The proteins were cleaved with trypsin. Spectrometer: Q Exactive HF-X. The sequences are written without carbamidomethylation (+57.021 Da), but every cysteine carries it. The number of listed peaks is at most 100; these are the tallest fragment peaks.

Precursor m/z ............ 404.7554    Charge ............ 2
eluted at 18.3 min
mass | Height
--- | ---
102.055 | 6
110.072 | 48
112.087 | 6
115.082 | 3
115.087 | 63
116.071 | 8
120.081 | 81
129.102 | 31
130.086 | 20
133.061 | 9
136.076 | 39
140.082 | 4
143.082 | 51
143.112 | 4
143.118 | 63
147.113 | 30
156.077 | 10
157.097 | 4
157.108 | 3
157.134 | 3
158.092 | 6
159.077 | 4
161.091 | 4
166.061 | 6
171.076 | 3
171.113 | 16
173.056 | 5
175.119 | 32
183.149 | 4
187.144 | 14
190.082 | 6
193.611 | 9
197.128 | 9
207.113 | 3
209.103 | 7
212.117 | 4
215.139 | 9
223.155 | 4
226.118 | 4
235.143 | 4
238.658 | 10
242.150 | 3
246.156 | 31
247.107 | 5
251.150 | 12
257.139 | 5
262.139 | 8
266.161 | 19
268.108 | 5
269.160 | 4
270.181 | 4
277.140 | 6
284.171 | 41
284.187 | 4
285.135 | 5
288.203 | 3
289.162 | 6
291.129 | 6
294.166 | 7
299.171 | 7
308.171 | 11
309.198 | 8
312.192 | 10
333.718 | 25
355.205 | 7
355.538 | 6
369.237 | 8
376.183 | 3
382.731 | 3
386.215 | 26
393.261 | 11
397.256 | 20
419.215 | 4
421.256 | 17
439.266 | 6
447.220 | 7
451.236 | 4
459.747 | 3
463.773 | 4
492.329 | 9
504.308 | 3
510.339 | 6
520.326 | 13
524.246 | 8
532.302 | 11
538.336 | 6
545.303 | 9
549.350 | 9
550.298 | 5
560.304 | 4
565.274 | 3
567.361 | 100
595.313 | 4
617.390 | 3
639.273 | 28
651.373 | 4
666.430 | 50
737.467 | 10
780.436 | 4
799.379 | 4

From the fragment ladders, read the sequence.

At charge 2+, a precursor m/z of 404.7554 gives a neutral mass of 807.496 Da.

Series: y; read from: C-terminus; start: water plus a proton (19.018):
y1 147.113: +128.095 = K
y2 284.171: +137.058 = H
y3 397.256: +113.085 = L/I
y4 510.339: +113.083 = L/I
y5 567.361: +57.022 = G
y6 666.430: +99.069 = V
y7 737.467: +71.037 = A
What remains between the final y ion and the whole peptide (MH+)? 71.04 = A

The b-ion series, read from the N-terminus, with a start of 1.007 (one proton):
b2 143.082: +142.075 = perhaps A + A
b3 242.150: +99.068 = V
b4 299.171: +57.021 = G

Sequence matched: AAVGILHK (theoretical mass 807.497 Da). Telling L from I takes more than these masses.

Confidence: 99%
Marked peaks: H immonium (110.07); a2 (115.09); y1-H2O (129.10); y1-NH3 (130.09); b2 (143.08); y1 (147.11); b3 (242.15); y2-H2O (266.16); int VGI (270.18); y2 (284.17); y5^2 (284.19); b4 (299.17); y6^2 (333.72); y7^2 (369.24); y3 (397.26); y4-H2O (492.33); y4 (510.34); y5 (567.36); y6 (666.43); y7 (737.47)
Another precursor seems to contribute: VAHIEYDPNR (3+), giving b2 (171.11); y1 (175.12); y2 (289.16); b3 (308.17); y3 (386.22); b4 (421.26); b5 (550.30)